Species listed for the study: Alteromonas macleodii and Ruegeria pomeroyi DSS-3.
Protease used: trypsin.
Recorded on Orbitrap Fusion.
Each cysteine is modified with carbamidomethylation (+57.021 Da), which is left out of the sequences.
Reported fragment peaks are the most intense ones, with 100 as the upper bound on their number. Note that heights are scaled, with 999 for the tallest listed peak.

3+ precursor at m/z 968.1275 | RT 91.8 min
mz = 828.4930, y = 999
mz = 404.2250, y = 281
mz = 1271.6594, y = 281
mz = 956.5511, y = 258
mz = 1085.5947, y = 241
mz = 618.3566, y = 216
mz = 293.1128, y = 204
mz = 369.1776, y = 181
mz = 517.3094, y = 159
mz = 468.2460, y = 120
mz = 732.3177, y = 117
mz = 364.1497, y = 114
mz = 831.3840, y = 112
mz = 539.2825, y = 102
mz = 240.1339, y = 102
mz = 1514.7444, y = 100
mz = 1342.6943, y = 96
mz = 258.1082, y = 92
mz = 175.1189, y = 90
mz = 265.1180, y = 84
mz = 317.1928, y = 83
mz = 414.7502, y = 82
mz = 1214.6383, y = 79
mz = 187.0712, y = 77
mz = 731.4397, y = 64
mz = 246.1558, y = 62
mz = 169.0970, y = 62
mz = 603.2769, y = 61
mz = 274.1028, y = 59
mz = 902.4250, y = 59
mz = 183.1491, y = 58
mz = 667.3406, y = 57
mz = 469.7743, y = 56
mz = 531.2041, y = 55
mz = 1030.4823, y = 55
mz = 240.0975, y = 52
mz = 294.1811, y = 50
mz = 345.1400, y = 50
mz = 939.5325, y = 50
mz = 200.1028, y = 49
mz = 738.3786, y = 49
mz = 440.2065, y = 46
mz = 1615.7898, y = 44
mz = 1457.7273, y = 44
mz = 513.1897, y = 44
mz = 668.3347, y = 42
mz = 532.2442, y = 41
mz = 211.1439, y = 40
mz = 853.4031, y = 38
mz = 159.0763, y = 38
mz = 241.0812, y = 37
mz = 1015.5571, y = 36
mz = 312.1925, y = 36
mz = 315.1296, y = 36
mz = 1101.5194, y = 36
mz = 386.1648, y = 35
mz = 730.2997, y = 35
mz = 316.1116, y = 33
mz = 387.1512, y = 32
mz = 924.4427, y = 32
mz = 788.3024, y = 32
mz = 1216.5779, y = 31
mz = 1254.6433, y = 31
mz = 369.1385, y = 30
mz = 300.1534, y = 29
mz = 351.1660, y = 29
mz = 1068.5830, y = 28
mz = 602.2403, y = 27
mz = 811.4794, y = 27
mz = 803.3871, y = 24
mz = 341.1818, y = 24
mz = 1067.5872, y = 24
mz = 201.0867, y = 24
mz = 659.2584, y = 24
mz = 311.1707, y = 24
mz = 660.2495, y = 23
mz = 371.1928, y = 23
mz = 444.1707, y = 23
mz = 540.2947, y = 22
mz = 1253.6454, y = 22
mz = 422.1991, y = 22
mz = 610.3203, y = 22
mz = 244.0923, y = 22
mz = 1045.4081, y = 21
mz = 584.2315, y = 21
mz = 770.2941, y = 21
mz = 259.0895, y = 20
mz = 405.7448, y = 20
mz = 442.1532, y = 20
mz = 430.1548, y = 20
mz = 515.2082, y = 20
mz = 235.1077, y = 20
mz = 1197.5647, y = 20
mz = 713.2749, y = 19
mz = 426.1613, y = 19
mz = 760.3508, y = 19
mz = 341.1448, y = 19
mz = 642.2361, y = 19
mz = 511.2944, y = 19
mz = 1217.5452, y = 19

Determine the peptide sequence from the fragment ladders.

Precursor m/z = 968.1275, charge = 3+, neutral mass = 2901.361 Da.

y ions: C-terminus first, starting mass water plus a proton (19.018):
y1 175.1189: +156.1011 = R
y2 246.1558: +71.0369 = A
y3 317.1928: +71.0370 = A
y4 404.2250: +87.0322 = S
y5 517.3094: +113.0844 = L/I
y6 618.3566: +101.0472 = T
y7 731.4397: +113.0831 = L/I
y8 828.4930: +97.0533 = P
y9 956.5511: +128.0581 = Q
y10 1085.5947: +129.0436 = E
y11 1214.6383: +129.0436 = E
y12 1271.6594: +57.0211 = G
y13 1342.6943: +71.0349 = A
y14 1457.7273: +115.0330 = D
y15 1514.7444: +57.0171 = G
y16 1615.7898: +101.0454 = T
Step from the final y ion to the whole peptide (MH+): 1286.58 = residues left unassigned

b ladder from the N-terminus, baseline proton = 1.007:
b2 293.1128: +292.1055 = possibly E + Y
b3 364.1497: +71.0369 = A
b5 532.2442: +168.0945 = possibly A + P
b6 603.2769: +71.0327 = A
b7 732.3177: +129.0408 = E
b8 831.3840: +99.0663 = V
b9 902.4250: +71.0410 = A
b10 1030.4823: +128.0573 = Q
b11 1101.5194: +71.0371 = A

Across the two ladders, b 1101.5194 to the complement of y 1615.7898: 186.07 = possibly W, or A + D, or E + G

From these steps alone: <gap 292.1055>A<gap 168.0945>AEVAQA<gap 186.07>TGDAGEEQPLTLSAAR. Any L could be I.

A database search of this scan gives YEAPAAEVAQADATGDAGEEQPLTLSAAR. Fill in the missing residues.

YE accounts for the 292.1055 gap (calc. 292.106).
PA accounts for the 168.0945 gap (calc. 168.090).
DA accounts for the 186.07 gap (calc. 186.064).
The peptide's calculated mass is 2901.363 Da.

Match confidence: very strong
Labelled peaks: 828.4930 is y8, 404.2250 is y4, 1271.6594 is y12, 956.5511 is y9, 1085.5947 is y10, 618.3566 is y6, 293.1128 is b2, 369.1776 is internal EAPA, 517.3094 is y5, 468.2460 is internal EQPL, 732.3177 is b7, 364.1497 is b3, 831.3840 is b8, 539.2825 is internal PAAEVA, 240.1339 is internal APA, 1514.7444 is y15, 1342.6943 is y13, 258.1082 is internal EQ, 175.1189 is y1, 265.1180 is a2, 317.1928 is y3, 414.7502 is y8++, 1214.6383 is y11, 187.0712 is internal AD, 731.4397 is y7, 246.1558 is y2, 169.0970 is internal AP, 603.2769 is b6, 274.1028 is internal TGD, 902.4250 is b9, 183.1491 is internal PL-CO, 469.7743 is y9-H2O++, 1030.4823 is b10, 240.0975 is internal EQ-H2O, 294.1811 is internal PLT-H2O, 345.1400 is internal DATG, 939.5325 is y9-NH3, 200.1028 is internal AQ, 1615.7898 is y16, 1457.7273 is y14, 532.2442 is b5, 211.1439 is internal PL, 159.0763 is internal TG, 312.1925 is internal PLT, 315.1296 is internal QAD, 1101.5194 is b11, 386.1648 is internal AQAD, 316.1116 is internal GEE, 387.1512 is internal EEQ, 1254.6433 is y12-H2O isotope, 369.1385 is internal EEQ-H2O, 300.1534 is internal AEV, 1068.5830 is y10-H2O isotope, 803.3871 is a8, 1067.5872 is y10-H2O, 201.0867 is internal EA, 311.1707 is internal APAA, 371.1928 is internal AAEV, 444.1707 is internal GEEQ, 1253.6454 is y12-H2O, 244.0923 is internal GDA, 405.7448 is y8-H2O++